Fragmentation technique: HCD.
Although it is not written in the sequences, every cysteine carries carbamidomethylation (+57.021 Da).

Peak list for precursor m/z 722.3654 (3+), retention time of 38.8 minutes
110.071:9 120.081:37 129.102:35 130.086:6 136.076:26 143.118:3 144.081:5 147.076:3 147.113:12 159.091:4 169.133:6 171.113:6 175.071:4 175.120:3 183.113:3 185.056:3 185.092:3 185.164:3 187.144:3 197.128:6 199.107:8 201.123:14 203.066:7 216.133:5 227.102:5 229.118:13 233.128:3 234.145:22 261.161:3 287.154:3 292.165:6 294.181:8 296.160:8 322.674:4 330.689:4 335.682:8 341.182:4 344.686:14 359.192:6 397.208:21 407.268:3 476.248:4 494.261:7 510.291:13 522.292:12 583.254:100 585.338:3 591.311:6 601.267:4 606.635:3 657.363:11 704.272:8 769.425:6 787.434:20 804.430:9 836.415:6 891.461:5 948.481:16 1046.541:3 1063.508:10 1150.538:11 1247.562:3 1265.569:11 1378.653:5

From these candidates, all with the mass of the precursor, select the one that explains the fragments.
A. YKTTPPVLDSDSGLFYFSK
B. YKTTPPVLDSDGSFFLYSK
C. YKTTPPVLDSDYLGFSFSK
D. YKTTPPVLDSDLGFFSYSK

Option B. Matched b and y fragment ions: 15 for A, 20 for B, 14 for C and 16 for D.

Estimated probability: 99%
Annotation: F immonium = 120.081 | y1-H2O = 129.102 | Y immonium = 136.076 | y2 = 234.145 | y3 = 397.208 | b7 = 787.434 | y8 = 948.481 | internal LD-CO = 201.123 | b6++ = 344.686 | y4 = 510.291 | internal LD = 229.118 | internal PPVLD = 522.292 | y1 = 147.113 | y5 = 657.363 | y11 = 1265.569 | y10 = 1150.538 | y9 = 1063.508 | y6 = 804.430 | y3++ = 199.107 | internal PPV = 294.181 | b6-H2O++ = 335.682 | b5++ = 296.160 | b4 = 494.261 | internal DS = 203.066 | b2 = 292.165 | b7-H2O = 769.425 | y15++ = 836.415 | y1-NH3 = 130.086 | b5 = 591.311 | internal PV = 197.128 | internal PV-CO = 169.133 | y12 = 1378.653 | y7 = 891.461 | y2-H2O = 216.133 | internal DS-CO = 175.071 | b4-H2O = 476.248 | y11-H2O = 1247.562 | b5-H2O++ = 287.154 | internal PPVL = 407.268 | internal DS-H2O = 185.056 | internal FL = 261.161